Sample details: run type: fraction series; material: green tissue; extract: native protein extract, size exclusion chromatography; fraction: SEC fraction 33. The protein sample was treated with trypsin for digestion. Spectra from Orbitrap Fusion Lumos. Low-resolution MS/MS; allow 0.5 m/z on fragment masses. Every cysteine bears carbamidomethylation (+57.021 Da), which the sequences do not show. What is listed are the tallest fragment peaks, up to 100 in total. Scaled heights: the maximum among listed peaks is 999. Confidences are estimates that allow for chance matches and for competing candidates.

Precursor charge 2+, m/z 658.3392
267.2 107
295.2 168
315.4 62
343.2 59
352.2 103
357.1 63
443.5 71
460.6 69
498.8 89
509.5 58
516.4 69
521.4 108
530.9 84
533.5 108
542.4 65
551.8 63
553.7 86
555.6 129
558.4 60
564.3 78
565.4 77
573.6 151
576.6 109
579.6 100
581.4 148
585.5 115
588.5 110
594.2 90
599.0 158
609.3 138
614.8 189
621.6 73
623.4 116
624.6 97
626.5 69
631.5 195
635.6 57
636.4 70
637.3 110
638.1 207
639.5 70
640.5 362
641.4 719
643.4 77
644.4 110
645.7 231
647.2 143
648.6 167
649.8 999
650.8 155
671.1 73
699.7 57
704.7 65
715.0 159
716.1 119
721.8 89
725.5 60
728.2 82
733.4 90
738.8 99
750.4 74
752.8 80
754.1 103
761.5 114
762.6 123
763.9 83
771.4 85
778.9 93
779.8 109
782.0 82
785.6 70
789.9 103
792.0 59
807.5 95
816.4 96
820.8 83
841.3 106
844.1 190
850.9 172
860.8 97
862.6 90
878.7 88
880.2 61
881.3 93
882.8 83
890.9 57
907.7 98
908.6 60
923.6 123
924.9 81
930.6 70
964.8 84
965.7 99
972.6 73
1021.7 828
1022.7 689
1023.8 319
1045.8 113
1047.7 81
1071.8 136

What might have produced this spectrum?
1. FFGGGDTLQVFK (0.99)

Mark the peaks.
649.8 parent-H2O^2
1021.7 y(10)
295.2 b(2)
581.4 b(6)
923.6 b(9)
521.4 y(4)
267.2 a(2)
352.2 b(3)
907.7 y(8)
964.8 y(9)
908.6 y(8) iso1

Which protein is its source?
Phosphoglycerate kinase (SELMODRAFT_442818, D8RWD7), residues 393 to 404.

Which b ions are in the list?
b2, b3, b6 and b9.